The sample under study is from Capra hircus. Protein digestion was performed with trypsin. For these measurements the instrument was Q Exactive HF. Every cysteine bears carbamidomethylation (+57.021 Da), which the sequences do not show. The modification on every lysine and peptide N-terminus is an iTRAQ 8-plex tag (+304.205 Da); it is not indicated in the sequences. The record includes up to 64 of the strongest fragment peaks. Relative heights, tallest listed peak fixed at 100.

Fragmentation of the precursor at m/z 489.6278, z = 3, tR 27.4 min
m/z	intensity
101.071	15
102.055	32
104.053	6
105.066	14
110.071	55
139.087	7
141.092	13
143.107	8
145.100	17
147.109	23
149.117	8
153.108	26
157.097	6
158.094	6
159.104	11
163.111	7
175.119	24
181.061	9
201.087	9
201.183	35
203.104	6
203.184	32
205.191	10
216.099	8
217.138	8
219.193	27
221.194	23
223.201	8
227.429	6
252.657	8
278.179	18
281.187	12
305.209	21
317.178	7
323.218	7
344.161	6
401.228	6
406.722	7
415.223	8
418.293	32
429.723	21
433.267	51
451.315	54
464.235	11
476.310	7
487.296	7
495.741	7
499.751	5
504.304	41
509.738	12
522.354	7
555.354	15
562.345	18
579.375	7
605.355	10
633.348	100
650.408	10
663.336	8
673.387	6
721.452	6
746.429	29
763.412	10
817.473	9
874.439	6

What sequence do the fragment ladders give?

Given a precursor m/z of 489.6278 and a charge of 3+, the neutral mass equals 1465.862 Da.

y series, reading in from the C-terminus, initial value water plus a proton (19.018):
y1 451.315: +432.297 = K(+304.21)
y2 579.375: +128.060 = Q
y3 650.408: +71.033 = A
y4 721.452: +71.044 = A
From the last y ion up to MH+: 745.42 = unidentified residues

Stepping through the b ions from the N-terminus, beginning from a proton (1.007):
b1 433.267: +432.260 = Q with the terminal +304.21
b2 504.304: +71.037 = A
b3 633.348: +129.044 = E
b4 746.429: +113.081 = L/I
b5 817.473: +71.044 = A
What is left from the last b ion to MH+ less water: 631.39 = unidentified residues

The spectrum matches QAELAAQK, whose calculated mass is 1465.871 Da. The mass differences alone cannot distinguish L from I.

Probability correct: 0.99
Fragment ions:
* 451.315 = y1
* 579.375 = y2
* 650.408 = y3
* 721.452 = y4
* 433.267 = b1
* 504.304 = b2
* 633.348 = b3
* 746.429 = b4
* 817.473 = b5
* 562.345 = y2-NH3
* 476.310 = a2
* 605.355 = a3
* 101.071 = imm(Q)
* 102.055 = imm(E)
* 305.209 = intact tag